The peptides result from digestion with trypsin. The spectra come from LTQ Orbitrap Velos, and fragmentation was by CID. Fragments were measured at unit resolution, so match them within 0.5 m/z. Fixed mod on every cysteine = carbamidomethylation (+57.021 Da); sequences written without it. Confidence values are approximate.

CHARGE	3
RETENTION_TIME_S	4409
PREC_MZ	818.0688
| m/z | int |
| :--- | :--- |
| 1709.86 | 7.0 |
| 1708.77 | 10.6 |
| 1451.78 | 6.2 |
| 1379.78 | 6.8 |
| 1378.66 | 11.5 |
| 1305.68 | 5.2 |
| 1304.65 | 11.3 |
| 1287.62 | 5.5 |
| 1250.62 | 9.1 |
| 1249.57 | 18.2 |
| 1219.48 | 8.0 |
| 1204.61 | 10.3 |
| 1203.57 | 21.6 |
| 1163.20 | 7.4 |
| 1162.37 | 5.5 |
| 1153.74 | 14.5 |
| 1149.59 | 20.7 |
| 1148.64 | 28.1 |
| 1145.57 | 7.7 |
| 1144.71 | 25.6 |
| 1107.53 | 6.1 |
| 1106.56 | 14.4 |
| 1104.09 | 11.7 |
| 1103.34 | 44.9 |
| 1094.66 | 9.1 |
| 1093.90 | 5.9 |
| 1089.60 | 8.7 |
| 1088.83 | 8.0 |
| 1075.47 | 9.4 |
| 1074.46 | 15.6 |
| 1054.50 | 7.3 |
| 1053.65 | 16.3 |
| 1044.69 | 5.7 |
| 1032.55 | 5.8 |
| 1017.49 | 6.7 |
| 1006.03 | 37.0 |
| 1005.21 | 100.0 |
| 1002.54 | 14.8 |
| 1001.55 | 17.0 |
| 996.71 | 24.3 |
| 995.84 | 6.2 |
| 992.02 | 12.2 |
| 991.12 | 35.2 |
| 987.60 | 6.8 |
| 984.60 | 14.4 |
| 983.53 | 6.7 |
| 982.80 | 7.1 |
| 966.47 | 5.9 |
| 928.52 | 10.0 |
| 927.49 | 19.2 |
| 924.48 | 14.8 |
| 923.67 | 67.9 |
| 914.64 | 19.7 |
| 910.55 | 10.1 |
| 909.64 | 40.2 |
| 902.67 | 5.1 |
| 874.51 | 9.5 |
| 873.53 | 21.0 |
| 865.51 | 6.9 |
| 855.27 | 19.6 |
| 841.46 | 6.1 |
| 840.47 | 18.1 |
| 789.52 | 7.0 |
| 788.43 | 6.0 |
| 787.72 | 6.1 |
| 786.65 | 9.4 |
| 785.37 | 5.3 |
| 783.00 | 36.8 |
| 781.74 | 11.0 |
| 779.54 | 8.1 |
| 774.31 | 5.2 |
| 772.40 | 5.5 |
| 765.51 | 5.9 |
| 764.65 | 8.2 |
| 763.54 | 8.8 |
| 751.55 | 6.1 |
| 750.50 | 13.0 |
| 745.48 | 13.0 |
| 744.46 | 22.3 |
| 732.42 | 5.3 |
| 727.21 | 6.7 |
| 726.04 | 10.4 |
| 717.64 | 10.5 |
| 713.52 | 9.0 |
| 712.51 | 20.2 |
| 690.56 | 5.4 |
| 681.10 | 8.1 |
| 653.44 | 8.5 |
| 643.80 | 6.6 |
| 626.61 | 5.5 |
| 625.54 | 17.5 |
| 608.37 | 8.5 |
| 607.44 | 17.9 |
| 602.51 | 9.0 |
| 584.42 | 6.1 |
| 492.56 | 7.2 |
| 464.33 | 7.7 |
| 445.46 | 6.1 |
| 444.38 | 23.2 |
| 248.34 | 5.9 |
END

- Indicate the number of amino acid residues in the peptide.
  21 residues long.

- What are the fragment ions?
  * 248.34 = y2 +TK
* 444.38 = y4 +PV
* 607.44 = y5 +Y
* 744.46 = y6 +H
* 873.53 = y7 +E
* 1001.55 = y8 +Q
* 1148.64 = y9 +F
* 1249.57 = y10 +T
* 625.54 = y10++
* 1378.66 = y11 +E
* 763.54 = y12++ +F
* 584.42 = b6
* 712.51 = b7 +Q
* 840.47 = b8 +Q
* 927.49 = b9 +S
* 464.33 = b9++
* 1074.46 = b10 +F
* 1203.57 = b11 +E
* 602.51 = b11++
* 1304.65 = b12 +T
* 1451.78 = b13 +F
* 1708.77 = b15 +QE
* 855.27 = b15++
* 923.67 = b16++ +H
* 1005.21 = b17++ +Y
* 1053.65 = b18++ +P
* 1103.34 = b19++ +V
* 1153.74 = b20++ +T
* 983.53 = y8-H2O
* 984.60 = y8-NH3
* 681.10 = y11-H2O++
* 1287.62 = b12-NH3
* 717.64 = b13-H2O++
* 914.64 = b16-H2O++
* 1044.69 = b18-H2O++
* 1144.71 = b20-H2O++
* 445.46 = y4 iso1
* 608.37 = y5 iso1
* 713.52 = b7 iso1
* 745.48 = y6 iso1
* 841.46 = b8 iso1
* 874.51 = y7 iso1
* 928.52 = b9 iso1
* 1075.47 = b10 iso1
* 1149.59 = y9 iso1
* 1204.61 = b11 iso1
* 1250.62 = y10 iso1
* 1305.68 = b12 iso1
* 1379.78 = y11 iso1
* 1709.86 = b15 iso1

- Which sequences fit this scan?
  RPVSSGQQSFETFQEHYPVTK [secure, 99%]

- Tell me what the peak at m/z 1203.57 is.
  The ion at m/z 1203.57 is b11, corresponding to the first 11 residues (RPVSSGQQSFE), charge 1+.

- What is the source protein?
  Aldehyde oxidase 1 (AOX1, Q9VF53), residues 523 to 543.

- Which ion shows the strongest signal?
  m/z: 1005.21 | Ion: b17++ | Description: the first 17 residues (RPVSSGQQSFETFQEHY), charge 2+